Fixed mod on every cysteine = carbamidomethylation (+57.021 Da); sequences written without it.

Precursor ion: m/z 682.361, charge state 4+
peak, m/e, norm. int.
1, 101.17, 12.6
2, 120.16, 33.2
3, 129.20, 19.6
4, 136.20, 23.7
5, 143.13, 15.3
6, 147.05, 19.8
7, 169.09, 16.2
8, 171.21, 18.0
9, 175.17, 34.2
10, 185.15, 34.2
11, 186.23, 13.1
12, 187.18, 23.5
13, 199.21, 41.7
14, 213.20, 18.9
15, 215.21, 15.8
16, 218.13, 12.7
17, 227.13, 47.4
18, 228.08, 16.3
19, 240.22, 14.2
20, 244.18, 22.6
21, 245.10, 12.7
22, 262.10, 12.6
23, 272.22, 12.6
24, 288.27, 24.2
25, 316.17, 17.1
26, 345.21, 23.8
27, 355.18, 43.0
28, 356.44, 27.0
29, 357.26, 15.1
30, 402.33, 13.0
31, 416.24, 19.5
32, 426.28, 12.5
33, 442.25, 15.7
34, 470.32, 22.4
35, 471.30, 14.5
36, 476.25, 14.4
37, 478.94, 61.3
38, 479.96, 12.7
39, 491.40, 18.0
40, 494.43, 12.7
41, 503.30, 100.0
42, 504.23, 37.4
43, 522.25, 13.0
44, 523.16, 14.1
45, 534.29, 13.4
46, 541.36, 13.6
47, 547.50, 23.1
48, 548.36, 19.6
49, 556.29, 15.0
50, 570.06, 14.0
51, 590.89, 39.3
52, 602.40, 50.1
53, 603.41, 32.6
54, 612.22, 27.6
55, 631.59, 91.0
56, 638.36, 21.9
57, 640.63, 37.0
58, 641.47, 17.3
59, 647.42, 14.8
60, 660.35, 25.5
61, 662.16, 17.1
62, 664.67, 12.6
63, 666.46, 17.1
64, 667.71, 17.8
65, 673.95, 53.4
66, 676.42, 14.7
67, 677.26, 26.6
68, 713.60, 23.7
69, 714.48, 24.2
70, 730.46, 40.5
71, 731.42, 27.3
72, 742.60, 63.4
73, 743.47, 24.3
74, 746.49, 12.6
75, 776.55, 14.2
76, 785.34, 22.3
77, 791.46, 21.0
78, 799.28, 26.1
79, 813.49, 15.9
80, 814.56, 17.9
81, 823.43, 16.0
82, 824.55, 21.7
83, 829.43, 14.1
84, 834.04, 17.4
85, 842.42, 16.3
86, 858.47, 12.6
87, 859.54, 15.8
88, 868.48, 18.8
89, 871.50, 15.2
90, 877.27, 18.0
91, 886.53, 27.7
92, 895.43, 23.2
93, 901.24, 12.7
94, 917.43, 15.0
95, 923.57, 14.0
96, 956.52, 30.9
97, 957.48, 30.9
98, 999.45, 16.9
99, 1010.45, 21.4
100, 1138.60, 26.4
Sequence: LKEYHAAPALQGFGISSPEQVSAAVR
Confidence: near certain, 99%
Mods: none; Elemental formula: C122H192N34O37; Calculated monoisotopic mass: 2725.4188 Da
Ion assignments: y5 (503.30), b14++ (742.60), y9++ (478.94), y6 (602.40), y7 (730.46), y5 M+1 (504.23), b12++ (640.63), y1 (175.17), F immonium (120.16), y9 (956.52), y3 (345.21), Y immonium (136.20), y4 (416.24), b9++ (491.40), b16++ or y8-NH3 (842.42), b7 (813.49), y8 (859.54), b4 (534.29)

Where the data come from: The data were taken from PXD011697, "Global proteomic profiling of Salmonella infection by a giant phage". The sample: organism: Salmonella enterica serovar Typhimurium; material: cells; medium: M9CA medium with glucose. Proteolysis was carried out with trypsin. The spectra were recorded on Orbitrap Fusion Lumos. Fragment masses are of low resolution, good to about 0.5 m/z.